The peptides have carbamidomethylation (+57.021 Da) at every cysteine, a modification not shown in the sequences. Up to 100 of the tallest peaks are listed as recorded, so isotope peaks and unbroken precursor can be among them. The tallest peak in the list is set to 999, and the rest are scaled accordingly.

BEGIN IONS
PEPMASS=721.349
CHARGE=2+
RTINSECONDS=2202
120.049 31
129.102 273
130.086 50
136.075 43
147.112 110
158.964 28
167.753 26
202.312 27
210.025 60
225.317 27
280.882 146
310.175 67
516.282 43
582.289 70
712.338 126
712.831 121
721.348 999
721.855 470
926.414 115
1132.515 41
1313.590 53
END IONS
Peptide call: KGGSSVSQEGTNYK - probable, 90%
Theoretical neutral mass: 1440.6845 Da
Intensity explained: 84%
Backbone bonds with an ion: 5 of 13
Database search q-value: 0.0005
Protein: Septin (TRIADDRAFT_55770, B3RVT7)
Protein positions: 317-330
Order not fixed by the main ion series: G2-V6, S7-E9, G10-N12
Interpreted peaks: 147.112 [y1 +K]; 310.175 [y2 +Y]; 582.289 [y5 +GTN]; 926.414 [y8 +SQE]; 1313.590 [y13]; 516.282 [b6]; 1132.515 [b12]; 129.102 [y1-H2O]; 130.086 [y1-NH3]; 712.338 [precursor-H2O++]; 721.348 [precursor++]; 136.075 [immonium Y]; 721.855 [precursor++ iso1]

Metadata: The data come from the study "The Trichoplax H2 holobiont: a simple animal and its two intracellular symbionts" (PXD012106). Derived from Trichoplax sp. H2. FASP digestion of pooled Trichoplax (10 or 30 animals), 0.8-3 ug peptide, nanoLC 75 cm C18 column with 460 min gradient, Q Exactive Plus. Conditions of this sample: material: whole animals. The proteins had been digested by trypsin. Fragmentation | HCD.